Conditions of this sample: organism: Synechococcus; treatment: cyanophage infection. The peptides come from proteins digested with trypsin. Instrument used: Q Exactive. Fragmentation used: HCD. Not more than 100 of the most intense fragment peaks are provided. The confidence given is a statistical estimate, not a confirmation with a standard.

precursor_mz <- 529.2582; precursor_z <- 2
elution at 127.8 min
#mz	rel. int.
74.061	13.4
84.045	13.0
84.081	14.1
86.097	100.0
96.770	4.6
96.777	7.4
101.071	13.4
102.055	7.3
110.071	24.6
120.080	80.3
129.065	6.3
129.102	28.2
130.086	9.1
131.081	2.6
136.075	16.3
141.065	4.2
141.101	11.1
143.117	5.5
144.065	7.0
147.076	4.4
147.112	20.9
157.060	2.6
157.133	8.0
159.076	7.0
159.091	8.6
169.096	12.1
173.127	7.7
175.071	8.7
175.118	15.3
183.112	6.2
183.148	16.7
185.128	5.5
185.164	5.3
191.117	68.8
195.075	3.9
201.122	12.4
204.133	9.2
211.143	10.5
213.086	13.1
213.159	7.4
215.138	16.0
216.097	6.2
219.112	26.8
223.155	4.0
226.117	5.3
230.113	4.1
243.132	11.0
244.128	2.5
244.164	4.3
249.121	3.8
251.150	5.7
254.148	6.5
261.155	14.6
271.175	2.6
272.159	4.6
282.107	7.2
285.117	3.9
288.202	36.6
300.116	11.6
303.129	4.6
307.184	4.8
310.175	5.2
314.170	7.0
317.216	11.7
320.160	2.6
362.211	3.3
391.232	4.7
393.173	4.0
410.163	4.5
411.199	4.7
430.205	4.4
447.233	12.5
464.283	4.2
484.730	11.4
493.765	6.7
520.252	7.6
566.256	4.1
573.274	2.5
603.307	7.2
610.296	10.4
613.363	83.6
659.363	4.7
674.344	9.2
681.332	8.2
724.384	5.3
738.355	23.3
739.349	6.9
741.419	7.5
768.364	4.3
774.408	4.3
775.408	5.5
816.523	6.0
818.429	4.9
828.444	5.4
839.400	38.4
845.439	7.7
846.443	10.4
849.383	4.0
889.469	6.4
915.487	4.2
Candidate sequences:
1. AFTGAYWNK - 0.99
Modified residues: none; Intensity explained: 37%; Neutral mass: 1056.502 Da; Order not fixed by the main ion series: A1-F2
Ions assigned:
Imm-T: 74.06
Imm-K-NH3: 84.08
Imm-F: 120.08
y1-H2O: 129.10
y1-NH3: 130.09
Imm-Y: 136.08
y1: 147.11
Imm-W: 159.09
a2: 191.12
b2: 219.11
int TGA: 230.11
y2-NH3: 244.13
y2: 261.16
b3: 320.16
int TGAY: 393.17
y7-H2O++: 411.20
b5-H2O: 430.21
y3: 447.23
y8-H2O++: 484.73
p-H2O++: 520.25
y4: 610.30
y5: 681.33
y6: 738.36
y7: 839.40